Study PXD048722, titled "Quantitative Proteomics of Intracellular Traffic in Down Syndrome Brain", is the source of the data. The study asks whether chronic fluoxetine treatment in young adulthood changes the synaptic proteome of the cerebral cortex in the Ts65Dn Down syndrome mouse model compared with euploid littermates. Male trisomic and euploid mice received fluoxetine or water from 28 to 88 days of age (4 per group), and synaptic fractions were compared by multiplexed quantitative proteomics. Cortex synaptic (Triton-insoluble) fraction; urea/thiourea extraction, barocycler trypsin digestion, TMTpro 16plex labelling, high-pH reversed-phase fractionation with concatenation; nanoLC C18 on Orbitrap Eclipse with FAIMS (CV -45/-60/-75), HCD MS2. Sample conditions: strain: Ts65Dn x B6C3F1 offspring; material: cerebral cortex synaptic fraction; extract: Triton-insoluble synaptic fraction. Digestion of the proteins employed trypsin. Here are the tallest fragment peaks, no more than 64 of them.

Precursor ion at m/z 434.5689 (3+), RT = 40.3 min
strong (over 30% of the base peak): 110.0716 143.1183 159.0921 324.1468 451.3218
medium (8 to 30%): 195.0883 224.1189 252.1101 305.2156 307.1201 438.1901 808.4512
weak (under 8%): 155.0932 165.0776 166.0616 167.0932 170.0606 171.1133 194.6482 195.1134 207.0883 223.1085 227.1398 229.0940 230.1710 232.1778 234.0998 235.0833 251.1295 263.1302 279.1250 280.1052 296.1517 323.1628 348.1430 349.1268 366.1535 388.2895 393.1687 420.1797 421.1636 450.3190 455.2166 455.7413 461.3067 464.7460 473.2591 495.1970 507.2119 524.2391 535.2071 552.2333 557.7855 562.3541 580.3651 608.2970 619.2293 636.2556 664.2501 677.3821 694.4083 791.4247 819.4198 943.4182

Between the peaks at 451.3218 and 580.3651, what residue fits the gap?
Observed difference: 129.0433. Matching residue: glutamate (E). Residue mass: 129.0426.

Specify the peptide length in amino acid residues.
It contains 8 residues.

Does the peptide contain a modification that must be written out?
Yes. Modification list: a TMTpro tag on K8.

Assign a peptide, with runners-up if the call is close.
GIWHNNEK[+304.2071]
Chance of being right: 99%
Next best: none found

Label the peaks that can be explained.
  110.0716 Imm-H
  143.1183 a2
  159.0921 Imm-W
  171.1133 b2
  229.0940 internal NN
  252.1101 internal HN
  296.1517 internal WH-CO
  305.2156 cleaved tag
  324.1468 internal WH
  366.1535 internal HNN
  438.1901 internal WHN
  451.3218 y1
  464.7460 y5-NH3²⁺
  473.2591 y5²⁺
  495.1970 internal HNNE
  552.2333 internal WHNN
  557.7855 y6-NH3²⁺
  562.3541 y2-H2O
  580.3651 y2
  608.2970 b5
  677.3821 y3-NH3
  694.4083 y3
  791.4247 y4-NH3
  808.4512 y4

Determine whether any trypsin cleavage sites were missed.
Zero.

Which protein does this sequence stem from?
Creatine kinase U-type, mitochondrial (Ckmt1, P30275), residues 250 to 257.

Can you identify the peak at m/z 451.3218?
Peak at m/z 451.3218, assigned y1: the last residue (K), charge 1+.